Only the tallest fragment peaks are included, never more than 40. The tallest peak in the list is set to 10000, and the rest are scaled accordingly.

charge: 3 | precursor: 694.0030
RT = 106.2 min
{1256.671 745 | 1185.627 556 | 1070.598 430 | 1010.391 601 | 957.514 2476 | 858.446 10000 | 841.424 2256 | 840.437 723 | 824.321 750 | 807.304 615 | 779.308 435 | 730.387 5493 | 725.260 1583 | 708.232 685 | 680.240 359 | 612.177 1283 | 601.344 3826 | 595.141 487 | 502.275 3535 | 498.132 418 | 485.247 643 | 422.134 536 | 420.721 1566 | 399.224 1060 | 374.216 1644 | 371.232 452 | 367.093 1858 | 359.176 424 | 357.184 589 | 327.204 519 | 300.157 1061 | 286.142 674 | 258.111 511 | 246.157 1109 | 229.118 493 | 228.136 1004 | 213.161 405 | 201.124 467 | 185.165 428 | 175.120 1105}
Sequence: SC(triox)QMNLVADLVQEVQQAR [85%]
PTMs: trioxidation on C2
Molecular formula: C83H142N26O32S2
Calculated mass: 2078.9725 Da
Bond coverage: 15 of 17
From protein: FAS-associated death domain protein (FADD, Q13158)
Location: 167-184
Neutral mass: 2078.987 Da
Order not fixed by the main ion series: S1-Q3
Interpreted peaks: 175.120 y1 +R | 246.157 y2 +A | 374.216 y3 +Q | 502.275 y4 +Q | 601.344 y5 +V | 730.387 y6 +E | 858.446 y7 +Q | 957.514 y8 +V | 1070.598 y9 +L | 1185.627 y10 +D | 1256.671 y11 +A | 367.093 b3 +SC(triox)Q | 498.132 b4 +M | 612.177 b5 +N | 725.260 b6 +L | 1010.391 b9 +VAD | 485.247 y4-17 | 840.437 y7-18 | 841.424 y7-17 | 420.721 y7-18(2+) | 708.232 b6-17 | 807.304 b7-17 | 185.165 internal LV-28 | 201.124 internal DL-28 | 213.161 internal LV | 228.136 internal NL | 229.118 internal DL | 258.111 internal QE | 286.142 internal VAD | 300.157 internal ADL | 327.204 internal NLV | 359.176 internal MNL | 399.224 internal LVAD

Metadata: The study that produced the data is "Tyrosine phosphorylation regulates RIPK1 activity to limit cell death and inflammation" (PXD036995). The specimen is from Homo sapiens. Recorded for this sample: strain: HEK293T; material: cells; genotype: overexpression of Flag-tagged human RIPK1; treatment: anti-Flag pull-down of Flag-RIPK1; extract: anti-Flag immunoprecipitate, in-gel tryptic digest. Digestion was done with trypsin. These are HCD spectra acquired on Orbitrap Fusion.